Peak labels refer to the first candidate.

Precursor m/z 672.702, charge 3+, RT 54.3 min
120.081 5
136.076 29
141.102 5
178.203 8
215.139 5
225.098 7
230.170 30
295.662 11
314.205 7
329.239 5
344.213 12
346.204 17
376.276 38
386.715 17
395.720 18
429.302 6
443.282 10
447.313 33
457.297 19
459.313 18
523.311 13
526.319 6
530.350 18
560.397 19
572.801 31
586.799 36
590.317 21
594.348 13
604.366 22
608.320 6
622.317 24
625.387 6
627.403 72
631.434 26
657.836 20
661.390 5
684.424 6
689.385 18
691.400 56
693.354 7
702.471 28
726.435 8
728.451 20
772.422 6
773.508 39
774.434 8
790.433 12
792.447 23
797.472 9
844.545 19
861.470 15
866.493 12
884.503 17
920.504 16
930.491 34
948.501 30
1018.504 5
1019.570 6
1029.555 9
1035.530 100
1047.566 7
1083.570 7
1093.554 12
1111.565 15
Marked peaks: 376.276 -> y1 +K[TMT6plex], 523.311 -> y2 +M[Oxidation], 594.348 -> y3 +A, 691.400 -> y4 +P, 346.204 -> y4++, 792.447 -> y5 +T, 329.239 -> b1 +[TMT6plex]-V, 443.282 -> b2 +N, 590.317 -> b3 +M[Oxidation], 689.385 -> b4 +V, 790.433 -> b5 +T, 861.470 -> b6 +A, 948.501 -> b7 +S, 1111.565 -> b8 +Y, 459.313 -> y2-CH4SO, 530.350 -> y3-CH4SO, 627.403 -> y4-CH4SO, 314.205 -> y4-CH4SO++, 728.451 -> y5-CH4SO, 774.434 -> y5-H2O, 526.319 -> b3-CH4SO, 625.387 -> b4-CH4SO, 726.435 -> b5-CH4SO, 772.422 -> b5-H2O, 797.472 -> b6-CH4SO, 884.503 -> b7-CH4SO, 930.491 -> b7-H2O, 1047.566 -> b8-CH4SO, 1093.554 -> b8-H2O, 661.390 -> a4, 920.504 -> a7, 1083.570 -> a8, 136.076 -> imm Y, 230.170 -> tag ion
Ranking:
1) [TMT6plex]-VNM[Oxidation]VTASYITPAM[Oxidation]K[TMT6plex] (prob. 0.99)
Mods: a TMT 6/10/11-plex tag on the N-terminus, oxidation on M3, oxidation on M13 and a TMT 6/10/11-plex tag on K14
Chemical formula: C83[13C]8H152N18[15N]2O26S2
Theoretical neutral mass: 2015.0837 Da
Intensity explained: 53%
Bonds covered: 13 of 13
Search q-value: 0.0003
Protein: Alpha-aminoadipic semialdehyde synthase, mitochondrial (Aass, Q99K67)
Location: 571-584
Taxon: Mus musculus

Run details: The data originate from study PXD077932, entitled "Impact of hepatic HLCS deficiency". Taxon: Mus musculus. Digestion of the proteins employed trypsin. The instrument was Orbitrap Fusion Lumos, and the fragmentation method was HCD.